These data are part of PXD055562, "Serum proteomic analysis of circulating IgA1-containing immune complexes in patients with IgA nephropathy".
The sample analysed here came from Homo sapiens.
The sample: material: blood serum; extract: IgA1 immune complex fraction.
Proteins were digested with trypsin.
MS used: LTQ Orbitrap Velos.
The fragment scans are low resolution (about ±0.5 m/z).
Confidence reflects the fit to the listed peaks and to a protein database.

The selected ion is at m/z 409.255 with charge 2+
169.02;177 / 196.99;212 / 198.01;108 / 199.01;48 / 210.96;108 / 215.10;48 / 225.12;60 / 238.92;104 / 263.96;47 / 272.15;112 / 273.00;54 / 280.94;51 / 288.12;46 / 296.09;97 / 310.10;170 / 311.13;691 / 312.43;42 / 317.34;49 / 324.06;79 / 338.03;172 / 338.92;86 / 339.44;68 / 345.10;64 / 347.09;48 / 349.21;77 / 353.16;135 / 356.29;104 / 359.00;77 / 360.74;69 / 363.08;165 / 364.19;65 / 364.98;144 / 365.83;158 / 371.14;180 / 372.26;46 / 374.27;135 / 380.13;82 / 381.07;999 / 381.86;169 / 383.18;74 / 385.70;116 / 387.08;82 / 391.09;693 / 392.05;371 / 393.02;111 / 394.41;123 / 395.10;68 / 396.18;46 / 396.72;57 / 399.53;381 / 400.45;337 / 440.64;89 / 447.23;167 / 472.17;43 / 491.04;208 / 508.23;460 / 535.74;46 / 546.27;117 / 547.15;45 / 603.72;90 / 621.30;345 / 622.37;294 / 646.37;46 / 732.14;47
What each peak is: 272.15 y2, 371.14 y3, 508.23 y4, 621.30 y5, 311.13 y5 2+, 360.74 y6 2+, 196.99 b2, 310.10 b3, 447.23 b4, 546.27 b5, 353.16 y3-H2O, 169.02 a2, 372.26 y3 isotope, 547.15 b5 isotope
Candidates, best first:
1. PVLHVPR, confident
Formula: C38H64N12O8 | From protein: Apolipoprotein B-100 (APOB, P04114) | Taxon: Homo sapiens | Residues whose order the peaks leave open: P6-R7